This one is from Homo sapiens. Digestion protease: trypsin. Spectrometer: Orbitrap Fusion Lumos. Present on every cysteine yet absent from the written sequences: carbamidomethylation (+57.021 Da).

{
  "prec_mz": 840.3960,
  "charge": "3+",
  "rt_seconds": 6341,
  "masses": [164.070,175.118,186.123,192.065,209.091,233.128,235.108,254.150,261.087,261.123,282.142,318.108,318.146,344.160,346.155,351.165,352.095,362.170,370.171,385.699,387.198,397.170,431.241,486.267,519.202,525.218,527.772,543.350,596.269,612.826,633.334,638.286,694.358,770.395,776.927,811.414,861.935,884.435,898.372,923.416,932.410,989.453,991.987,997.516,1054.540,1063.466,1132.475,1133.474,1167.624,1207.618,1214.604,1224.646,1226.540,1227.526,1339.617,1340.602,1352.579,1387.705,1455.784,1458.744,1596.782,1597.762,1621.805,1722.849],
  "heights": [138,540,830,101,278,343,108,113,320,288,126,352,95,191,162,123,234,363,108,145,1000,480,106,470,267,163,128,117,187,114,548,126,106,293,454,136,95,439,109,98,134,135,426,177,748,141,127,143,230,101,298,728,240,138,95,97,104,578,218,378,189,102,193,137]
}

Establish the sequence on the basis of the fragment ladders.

In neutral form, the 3+ precursor at m/z 840.3960 has a mass of 2518.166 Da.

y-ion series, C-terminus onward, starting at 19.018 (water plus a proton):
y1 175.118: +156.100 = R
y3 387.198: +212.080 = possibly D + P (order not shown)
y4 486.267: +99.069 = V
y5 633.334: +147.067 = F
y6 770.395: +137.061 = H
y7 884.435: +114.040 = N
y8 997.516: +113.081 = L/I
y9 1054.540: +57.024 = G
y10 1167.624: +113.084 = L/I
y11 1224.646: +57.022 = G
y12 1387.705: +163.059 = Y
y13 1458.744: +71.039 = A
y14 1621.805: +163.061 = Y
y15 1722.849: +101.044 = T
The last y ion falls 796.32 short of MH+, which corresponds to an unresolved gap

For the b series, read from the N-terminus and start from a proton (1.007):
b1 192.065: +191.058 = Y with the terminal +27.99
b2 352.095: +160.030 = C(+57.02)
b ion 898.372: +546.277 = an unresolved gap
b ion 1132.475: +234.103 = possibly A + Y, or F + S, or H + P (order not shown)

Across the two ladders, b 352.095 to the complement of y 1722.849: 445.24 = an unresolved gap

Putting the steps together: [Formyl]-YC(445.24 Da)TYAYGLGLNHFV(212.080 Da)R. This is not a full sequence. Each L may be isoleucine.

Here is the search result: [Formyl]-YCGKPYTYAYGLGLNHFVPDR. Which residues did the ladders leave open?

GKPY weighs 445.233, for the gap of 445.24.
PD weighs 212.080, for the gap of 212.080.
Total: 2518.174 Da calculated, 2518.166 Da from the precursor.

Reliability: 0.90
Marked peaks: 164.070 [a1], 175.118 [y1], 186.123 [internal GK], 192.065 [b1], 233.128 [internal PY-CO], 235.108 [internal YA], 261.123 [internal PY], 344.160 [internal PYT-H2O], 346.155 [internal CGK], 352.095 [b2], 362.170 [internal PYT], 370.171 [y3-NH3], 385.699 [y6++], 387.198 [y3], 486.267 [y4], 519.202 [b4-H2O], 527.772 [y9++], 596.269 [internal PYTYA], 612.826 [y11++], 633.334 [y5], 694.358 [y12++], 770.395 [y6], 811.414 [y14++], 861.935 [y15++], 884.435 [y7], 898.372 [b7], 991.987 [y17++], 997.516 [y8], 1054.540 [y9], 1132.475 [b9], 1133.474 [b9 13C], 1167.624 [y10], 1207.618 [y11-NH3], 1224.646 [y11], 1387.705 [y12], 1458.744 [y13], 1621.805 [y14], 1722.849 [y15]